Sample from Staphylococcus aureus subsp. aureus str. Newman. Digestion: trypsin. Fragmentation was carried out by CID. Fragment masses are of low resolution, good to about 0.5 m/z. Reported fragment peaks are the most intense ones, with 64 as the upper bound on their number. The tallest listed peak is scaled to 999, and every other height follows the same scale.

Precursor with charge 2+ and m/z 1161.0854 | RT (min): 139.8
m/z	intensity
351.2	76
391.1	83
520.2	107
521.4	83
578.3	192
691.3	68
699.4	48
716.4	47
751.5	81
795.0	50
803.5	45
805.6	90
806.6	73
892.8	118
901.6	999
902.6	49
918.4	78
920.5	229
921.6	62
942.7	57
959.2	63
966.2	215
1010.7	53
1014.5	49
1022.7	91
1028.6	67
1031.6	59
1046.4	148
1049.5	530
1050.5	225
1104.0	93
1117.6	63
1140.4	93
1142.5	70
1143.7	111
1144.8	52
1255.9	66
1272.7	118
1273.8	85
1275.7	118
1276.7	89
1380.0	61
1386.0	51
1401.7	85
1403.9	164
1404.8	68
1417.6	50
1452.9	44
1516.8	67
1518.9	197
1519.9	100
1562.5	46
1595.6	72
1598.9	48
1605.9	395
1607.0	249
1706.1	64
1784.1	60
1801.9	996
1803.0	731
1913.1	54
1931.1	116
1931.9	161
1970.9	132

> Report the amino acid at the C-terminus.
K, that is, lysine.

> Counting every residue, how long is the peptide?
It has 21 residues.

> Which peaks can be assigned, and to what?
y3 +FGK = 351.2 | y5 +GI = 521.4 | y6 +G = 578.3 | y7 +L = 691.3 | y8 +N = 805.6 | y9 +D = 920.5 | y10 +E = 1049.5 | y12 +II = 1275.7 | y13 +Q = 1403.9 | y14 +D = 1518.9 | y15 +S = 1605.9 | y17 +PV = 1801.9 | y17²⁺ = 901.6 | y18 +E = 1931.1 | y18²⁺ = 966.2 | y19²⁺ +I = 1022.7 | y20²⁺ +Y = 1104.0 | b3 +NYI = 391.1 | b4 +E = 520.2 | b6 +PV = 716.4 | b8 +SD = 918.4 | b9 +Q = 1046.4 | b11 +II = 1272.7 | b12 +E = 1401.7 | b13 +D = 1516.8 | b18 = 1970.9 | y10-H2O = 1031.6 | y17-H2O = 1784.1 | y18-H2O = 1913.1 | b6-NH3 = 699.4 | b9-H2O = 1028.6 | b10-NH3 = 1142.5 | y9 isotope = 921.6 | y10 isotope = 1050.5 | b11 isotope = 1273.8 | y12 isotope = 1276.7 | y13 isotope = 1404.8 | y14 isotope = 1519.9 | y15 isotope = 1607.0 | y17 isotope = 1803.0 | y18 isotope = 1931.9

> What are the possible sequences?
NYIEPVSDQIIEDNLGGIFGK 0.99